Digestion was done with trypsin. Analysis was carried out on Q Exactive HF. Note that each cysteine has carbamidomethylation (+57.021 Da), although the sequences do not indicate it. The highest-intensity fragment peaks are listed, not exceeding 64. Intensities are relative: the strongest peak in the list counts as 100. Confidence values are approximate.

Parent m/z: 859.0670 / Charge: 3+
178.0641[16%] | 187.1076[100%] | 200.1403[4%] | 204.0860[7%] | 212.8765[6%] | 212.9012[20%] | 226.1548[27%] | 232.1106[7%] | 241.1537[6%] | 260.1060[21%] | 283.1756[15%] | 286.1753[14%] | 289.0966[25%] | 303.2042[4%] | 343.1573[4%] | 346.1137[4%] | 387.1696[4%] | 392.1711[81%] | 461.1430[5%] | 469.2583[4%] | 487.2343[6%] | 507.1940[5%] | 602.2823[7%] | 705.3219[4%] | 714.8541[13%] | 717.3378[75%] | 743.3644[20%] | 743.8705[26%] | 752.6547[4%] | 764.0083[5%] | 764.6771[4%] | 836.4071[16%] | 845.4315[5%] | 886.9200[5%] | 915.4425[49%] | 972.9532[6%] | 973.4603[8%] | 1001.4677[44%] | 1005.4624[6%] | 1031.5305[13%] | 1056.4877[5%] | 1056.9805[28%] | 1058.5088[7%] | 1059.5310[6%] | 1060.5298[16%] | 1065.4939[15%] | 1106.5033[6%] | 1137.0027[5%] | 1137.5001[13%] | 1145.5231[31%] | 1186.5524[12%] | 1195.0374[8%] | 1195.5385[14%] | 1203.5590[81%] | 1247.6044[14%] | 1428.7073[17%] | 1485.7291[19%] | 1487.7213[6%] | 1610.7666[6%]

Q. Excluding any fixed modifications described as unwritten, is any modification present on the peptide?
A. No.

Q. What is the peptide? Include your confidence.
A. SVVCQGDGTWGPKPTCKPLDCGR
Certainty: 99%

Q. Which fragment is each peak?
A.
392.17  y3
507.19  y4
717.34  y6
845.43  y7
1005.46  y8
1106.50  y9
1203.56  y10
602.28  y10²⁺
1428.71  y12
714.85  y12²⁺
1485.73  y13
743.36  y13²⁺
836.41  y14²⁺
886.92  y15²⁺
915.44  y16²⁺
972.95  y17²⁺
1001.47  y18²⁺
1065.49  y19²⁺
1145.52  y20²⁺
764.01  y20³⁺
1195.04  y21²⁺
187.11  b2
286.18  b3
1056.49  y19-H2O²⁺
1056.98  y19-NH3²⁺
1137.00  y20-NH3²⁺
226.15  int PK
232.11  int VC-CO
260.11  int VC
283.18  int GPK
289.10  int CQ
461.14  int CQGD
469.26  int WGPK
487.23  int VVCQ
743.87  y13²⁺ isotope
973.46  y17²⁺ isotope
1137.50  y20-NH3²⁺ isotope
1195.54  y21²⁺ isotope